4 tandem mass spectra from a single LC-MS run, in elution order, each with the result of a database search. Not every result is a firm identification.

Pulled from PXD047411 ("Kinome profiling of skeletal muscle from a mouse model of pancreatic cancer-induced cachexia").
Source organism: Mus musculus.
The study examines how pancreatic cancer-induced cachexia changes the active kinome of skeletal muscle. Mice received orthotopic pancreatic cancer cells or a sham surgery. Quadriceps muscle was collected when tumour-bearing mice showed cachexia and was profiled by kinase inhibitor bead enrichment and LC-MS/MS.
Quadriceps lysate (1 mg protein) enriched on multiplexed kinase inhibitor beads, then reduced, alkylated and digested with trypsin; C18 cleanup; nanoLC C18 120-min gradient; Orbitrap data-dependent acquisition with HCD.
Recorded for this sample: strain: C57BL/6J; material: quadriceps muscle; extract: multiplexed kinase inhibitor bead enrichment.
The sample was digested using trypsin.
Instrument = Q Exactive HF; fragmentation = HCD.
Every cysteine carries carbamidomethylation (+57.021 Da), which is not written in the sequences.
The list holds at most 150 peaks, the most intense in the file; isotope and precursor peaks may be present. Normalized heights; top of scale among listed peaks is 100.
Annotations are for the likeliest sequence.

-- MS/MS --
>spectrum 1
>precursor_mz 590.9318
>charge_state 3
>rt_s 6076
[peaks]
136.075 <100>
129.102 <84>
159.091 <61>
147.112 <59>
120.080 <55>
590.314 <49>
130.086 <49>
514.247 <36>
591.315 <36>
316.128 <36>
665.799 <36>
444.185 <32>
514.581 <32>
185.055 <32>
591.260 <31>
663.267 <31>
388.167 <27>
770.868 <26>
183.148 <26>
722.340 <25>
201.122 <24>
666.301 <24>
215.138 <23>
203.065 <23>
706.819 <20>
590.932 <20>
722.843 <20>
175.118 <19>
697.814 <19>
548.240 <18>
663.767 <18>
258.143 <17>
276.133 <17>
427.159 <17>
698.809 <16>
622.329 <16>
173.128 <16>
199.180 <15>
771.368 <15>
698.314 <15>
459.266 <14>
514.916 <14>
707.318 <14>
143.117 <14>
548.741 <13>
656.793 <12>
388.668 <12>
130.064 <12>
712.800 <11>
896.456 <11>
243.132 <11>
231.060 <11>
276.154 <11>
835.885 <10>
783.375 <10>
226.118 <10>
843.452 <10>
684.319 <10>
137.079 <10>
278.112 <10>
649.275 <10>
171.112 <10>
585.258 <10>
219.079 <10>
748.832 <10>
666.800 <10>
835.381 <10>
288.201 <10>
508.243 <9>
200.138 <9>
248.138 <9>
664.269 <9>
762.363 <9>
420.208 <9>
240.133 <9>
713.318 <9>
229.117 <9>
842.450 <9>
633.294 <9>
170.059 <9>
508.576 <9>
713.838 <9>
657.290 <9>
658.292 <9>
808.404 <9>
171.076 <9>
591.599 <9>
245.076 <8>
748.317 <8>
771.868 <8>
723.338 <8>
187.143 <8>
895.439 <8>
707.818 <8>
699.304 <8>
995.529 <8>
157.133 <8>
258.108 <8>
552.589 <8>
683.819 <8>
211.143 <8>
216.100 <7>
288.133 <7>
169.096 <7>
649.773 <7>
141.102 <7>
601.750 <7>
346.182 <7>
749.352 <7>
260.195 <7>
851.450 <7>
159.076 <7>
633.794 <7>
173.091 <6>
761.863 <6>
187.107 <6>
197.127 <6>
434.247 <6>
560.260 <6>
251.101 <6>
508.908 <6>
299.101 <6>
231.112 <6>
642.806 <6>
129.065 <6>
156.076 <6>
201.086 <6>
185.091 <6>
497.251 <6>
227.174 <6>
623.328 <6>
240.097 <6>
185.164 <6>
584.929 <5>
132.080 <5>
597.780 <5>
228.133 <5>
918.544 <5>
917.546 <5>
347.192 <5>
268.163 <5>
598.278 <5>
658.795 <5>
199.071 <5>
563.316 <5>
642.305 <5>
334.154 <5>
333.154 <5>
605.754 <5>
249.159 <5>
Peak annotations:
129.10	y(1)-H2O
147.11	y(1)
120.08	Imm-F
130.09	y(1)-NH3
514.25	y(14)^3
665.80	y(12)^2
514.58	y(14)^3 13C
770.87	y(14)^2
722.34	y(13)^2
666.30	y(12)^2 13C
203.07	a(2)
590.93	parent^3
722.84	y(13)^2 13C
258.14	y(2)-H2O
771.37	y(14)^2 13C
514.92	y(14)^3 13C2
656.79	y(12)-H2O^2
231.06	b(2)
276.15	y(2)
585.26	parent-NH3^3
666.80	y(12)^2 13C2
762.36	y(14)-H2O^2 13C
657.29	y(12)-H2O^2 13C
771.87	y(14)^2 13C2
552.59	y(15)^3
761.86	y(14)-H2O^2
584.93	parent-H2O^3
347.19	y(3)
268.16	PIG internal
Potential peptides:
#1 DDPIGNLNTAFEVAEK with a calcium ion in place of two protons (+37.947 Da); the site is not settled - about even

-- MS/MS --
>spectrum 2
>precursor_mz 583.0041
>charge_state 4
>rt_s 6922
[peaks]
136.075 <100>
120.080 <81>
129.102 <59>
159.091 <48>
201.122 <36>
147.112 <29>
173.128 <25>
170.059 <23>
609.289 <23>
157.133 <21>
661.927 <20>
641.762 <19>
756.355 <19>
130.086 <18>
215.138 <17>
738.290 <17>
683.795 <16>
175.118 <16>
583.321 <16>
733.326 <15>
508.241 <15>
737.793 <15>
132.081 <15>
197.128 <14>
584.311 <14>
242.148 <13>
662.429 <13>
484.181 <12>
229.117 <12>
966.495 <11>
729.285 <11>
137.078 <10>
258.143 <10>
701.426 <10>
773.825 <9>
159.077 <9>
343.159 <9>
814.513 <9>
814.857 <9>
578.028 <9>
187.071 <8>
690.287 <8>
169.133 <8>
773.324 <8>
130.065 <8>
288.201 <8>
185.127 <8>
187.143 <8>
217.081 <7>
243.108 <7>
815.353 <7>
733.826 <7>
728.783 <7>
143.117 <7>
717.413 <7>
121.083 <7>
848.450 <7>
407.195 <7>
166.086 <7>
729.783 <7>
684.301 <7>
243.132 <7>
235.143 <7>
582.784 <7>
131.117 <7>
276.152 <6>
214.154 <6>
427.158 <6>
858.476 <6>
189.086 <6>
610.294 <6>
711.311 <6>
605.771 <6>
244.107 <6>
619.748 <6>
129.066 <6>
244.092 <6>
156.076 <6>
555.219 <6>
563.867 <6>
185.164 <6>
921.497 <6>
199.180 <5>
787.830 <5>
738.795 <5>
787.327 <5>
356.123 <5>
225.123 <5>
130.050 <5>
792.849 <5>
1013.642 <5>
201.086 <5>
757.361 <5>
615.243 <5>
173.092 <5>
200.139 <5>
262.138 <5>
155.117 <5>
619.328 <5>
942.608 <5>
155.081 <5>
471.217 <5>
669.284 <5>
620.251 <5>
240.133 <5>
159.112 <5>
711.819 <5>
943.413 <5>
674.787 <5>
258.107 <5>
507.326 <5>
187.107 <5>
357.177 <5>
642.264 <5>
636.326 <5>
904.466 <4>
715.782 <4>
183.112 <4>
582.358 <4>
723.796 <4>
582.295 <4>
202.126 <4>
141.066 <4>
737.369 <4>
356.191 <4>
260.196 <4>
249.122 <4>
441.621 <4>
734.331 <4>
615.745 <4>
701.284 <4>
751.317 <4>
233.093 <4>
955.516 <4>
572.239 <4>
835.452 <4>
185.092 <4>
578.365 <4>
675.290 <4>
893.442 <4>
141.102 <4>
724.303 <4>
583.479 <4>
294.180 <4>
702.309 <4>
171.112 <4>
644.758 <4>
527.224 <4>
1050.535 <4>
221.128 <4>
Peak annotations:
136.08	Imm-Y
120.08	Imm-F
129.10	y(1)-H2O
159.09	Imm-W
147.11	y(1)
609.29	y(5)
756.36	y(6)
130.09	y(1)-NH3
683.80	y(12)^2
733.33	y(13)^2
508.24	y(4)
137.08	Imm-Y 13C
258.14	y(2)-H2O
733.83	y(13)^2 13C
121.08	Imm-F 13C
407.20	y(3)
684.30	y(12)^2 13C
276.15	y(2)
610.29	y(5) 13C
244.11	b(2)
757.36	y(6) 13C
943.41	y(17)^2
674.79	y(12)-H2O^2
258.11	GEA internal
734.33	y(13)^2 13C2
701.28	b(7)
572.24	b(6)
675.29	y(12)-H2O^2 13C
Potential peptides:
#1 WGEAGAEYVVESTGVFTTMEK and a calcium ion in place of two protons (+37.947 Da), position not fixed by the fragments - highly likely

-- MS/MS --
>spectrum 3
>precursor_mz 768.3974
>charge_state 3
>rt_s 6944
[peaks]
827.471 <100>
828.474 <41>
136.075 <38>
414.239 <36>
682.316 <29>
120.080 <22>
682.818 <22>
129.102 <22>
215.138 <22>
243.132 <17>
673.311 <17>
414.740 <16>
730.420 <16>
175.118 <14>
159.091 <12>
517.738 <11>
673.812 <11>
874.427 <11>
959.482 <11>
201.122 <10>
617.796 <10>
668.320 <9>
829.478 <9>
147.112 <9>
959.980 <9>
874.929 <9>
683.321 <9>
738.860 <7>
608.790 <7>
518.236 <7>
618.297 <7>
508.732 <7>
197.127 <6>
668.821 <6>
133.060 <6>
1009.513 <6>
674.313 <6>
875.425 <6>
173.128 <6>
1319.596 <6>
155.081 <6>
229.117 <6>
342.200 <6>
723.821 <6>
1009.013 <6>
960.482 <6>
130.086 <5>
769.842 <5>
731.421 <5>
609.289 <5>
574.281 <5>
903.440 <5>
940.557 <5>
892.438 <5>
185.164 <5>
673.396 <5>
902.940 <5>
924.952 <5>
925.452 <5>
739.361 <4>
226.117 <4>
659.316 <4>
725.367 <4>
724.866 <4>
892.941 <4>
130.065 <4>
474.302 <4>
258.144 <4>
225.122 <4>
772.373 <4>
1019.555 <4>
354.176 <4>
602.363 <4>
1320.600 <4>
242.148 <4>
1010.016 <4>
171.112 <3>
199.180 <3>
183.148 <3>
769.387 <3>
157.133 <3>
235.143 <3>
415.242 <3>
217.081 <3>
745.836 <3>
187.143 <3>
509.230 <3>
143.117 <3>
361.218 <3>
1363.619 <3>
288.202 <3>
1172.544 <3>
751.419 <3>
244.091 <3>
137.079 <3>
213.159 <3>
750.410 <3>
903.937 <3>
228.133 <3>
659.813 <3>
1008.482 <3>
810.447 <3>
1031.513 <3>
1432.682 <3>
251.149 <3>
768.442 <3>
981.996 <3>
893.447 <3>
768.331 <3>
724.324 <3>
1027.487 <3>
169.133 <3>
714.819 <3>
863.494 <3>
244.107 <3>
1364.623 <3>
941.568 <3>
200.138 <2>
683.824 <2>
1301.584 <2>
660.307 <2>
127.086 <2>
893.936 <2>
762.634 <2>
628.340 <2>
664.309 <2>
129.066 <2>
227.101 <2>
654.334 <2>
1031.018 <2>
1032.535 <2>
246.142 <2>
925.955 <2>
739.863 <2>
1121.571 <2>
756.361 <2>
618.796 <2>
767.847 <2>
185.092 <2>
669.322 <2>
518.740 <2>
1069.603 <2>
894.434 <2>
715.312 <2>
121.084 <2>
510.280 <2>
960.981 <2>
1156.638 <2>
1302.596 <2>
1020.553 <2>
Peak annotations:
827.47	y(8)
828.47	y(8) 13C
414.24	y(8)^2
215.14	a(2)
243.13	b(2)
414.74	y(8)^2 13C
730.42	y(7)
175.12	y(1)
874.43	y(16)^2
829.48	y(8) 13C2
874.93	y(16)^2 13C
875.43	y(16)^2 13C2
342.20	b(3)
731.42	y(7) 13C
940.56	y(9)
673.40	y(6)
924.95	y(17)^2
925.45	y(17)^2 13C
226.12	PGA internal
474.30	y(4)
225.12	b(2)-H2O
354.18	PGAQ internal
602.36	y(5)
415.24	y(8)^2 13C2
361.22	y(3)
1363.62	b(12)
810.45	y(8)-NH3
1031.51	y(19)^2 13C
1364.62	b(12) 13C
941.57	y(9) 13C
1031.02	y(19)^2
925.96	y(17)^2 13C2
1069.60	y(10)
1156.64	y(11)
Potential peptides:
#1 ELVITPEVDLSEIPGAQISVR, carrying a potassium ion in place of a proton (+37.956 Da) at an undetermined site - highly likely
Protein's organism: Mus musculus

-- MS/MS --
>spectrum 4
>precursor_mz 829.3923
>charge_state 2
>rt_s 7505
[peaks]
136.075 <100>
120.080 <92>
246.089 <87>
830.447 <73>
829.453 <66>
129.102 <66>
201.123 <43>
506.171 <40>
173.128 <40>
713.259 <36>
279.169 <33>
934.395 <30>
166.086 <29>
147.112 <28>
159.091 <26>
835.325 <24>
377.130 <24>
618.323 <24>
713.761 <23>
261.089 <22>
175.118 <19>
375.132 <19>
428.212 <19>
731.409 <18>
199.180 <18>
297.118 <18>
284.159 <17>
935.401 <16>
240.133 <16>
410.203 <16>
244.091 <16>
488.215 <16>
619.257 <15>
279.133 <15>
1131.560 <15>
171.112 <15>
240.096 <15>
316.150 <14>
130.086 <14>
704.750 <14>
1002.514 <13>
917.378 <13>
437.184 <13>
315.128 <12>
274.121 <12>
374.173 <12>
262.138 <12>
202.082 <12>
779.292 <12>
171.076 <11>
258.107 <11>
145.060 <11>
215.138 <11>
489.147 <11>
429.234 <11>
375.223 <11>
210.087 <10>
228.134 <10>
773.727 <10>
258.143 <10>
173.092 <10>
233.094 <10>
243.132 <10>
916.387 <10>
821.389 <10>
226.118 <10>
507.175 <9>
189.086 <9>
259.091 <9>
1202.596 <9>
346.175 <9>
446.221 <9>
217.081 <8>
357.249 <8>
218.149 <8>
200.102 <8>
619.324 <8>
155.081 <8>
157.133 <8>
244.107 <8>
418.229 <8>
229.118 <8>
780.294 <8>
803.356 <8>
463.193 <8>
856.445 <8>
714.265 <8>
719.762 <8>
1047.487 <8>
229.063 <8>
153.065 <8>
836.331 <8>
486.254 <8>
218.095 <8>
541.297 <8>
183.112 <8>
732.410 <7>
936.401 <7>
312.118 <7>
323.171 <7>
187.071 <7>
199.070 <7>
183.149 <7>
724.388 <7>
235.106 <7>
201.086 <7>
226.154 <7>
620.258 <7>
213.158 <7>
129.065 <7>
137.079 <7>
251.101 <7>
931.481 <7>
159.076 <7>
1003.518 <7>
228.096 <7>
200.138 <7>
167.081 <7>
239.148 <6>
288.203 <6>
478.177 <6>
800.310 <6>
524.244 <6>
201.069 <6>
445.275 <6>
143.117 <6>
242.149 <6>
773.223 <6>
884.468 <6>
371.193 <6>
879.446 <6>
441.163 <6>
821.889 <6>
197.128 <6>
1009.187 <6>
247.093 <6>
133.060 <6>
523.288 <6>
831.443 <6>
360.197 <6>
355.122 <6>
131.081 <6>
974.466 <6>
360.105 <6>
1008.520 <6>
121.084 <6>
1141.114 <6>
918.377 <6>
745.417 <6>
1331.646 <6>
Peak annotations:
120.08	Imm-F
246.09	b(2)
506.17	b(4)
279.17	y(2)
934.40	b(8)
166.09	y(1)
835.33	b(7)
377.13	b(3)
375.13	NME internal
935.40	b(8) 13C
240.13	LGS-H2O internal
488.22	NMEI internal
619.26	b(5)
316.15	TDV internal
917.38	b(8)-NH3
374.17	MEI internal
489.15	b(4)-NH3
429.23	ITDV internal
258.14	LGS internal
916.39	b(8)-H2O
507.18	b(4) 13C
1047.49	b(9)
229.06	b(2)-NH3
836.33	b(7) 13C
218.10	a(2)
936.40	b(8) 13C2
724.39	y(7)
620.26	b(5) 13C
478.18	a(4)
247.09	b(2) 13C
360.11	b(3)-NH3
121.08	Imm-F 13C
918.38	b(8)-NH3 13C
Potential peptides:
#1 MNMEITDVLGSTSLF - almost certain
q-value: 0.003
Protein's organism: Mus musculus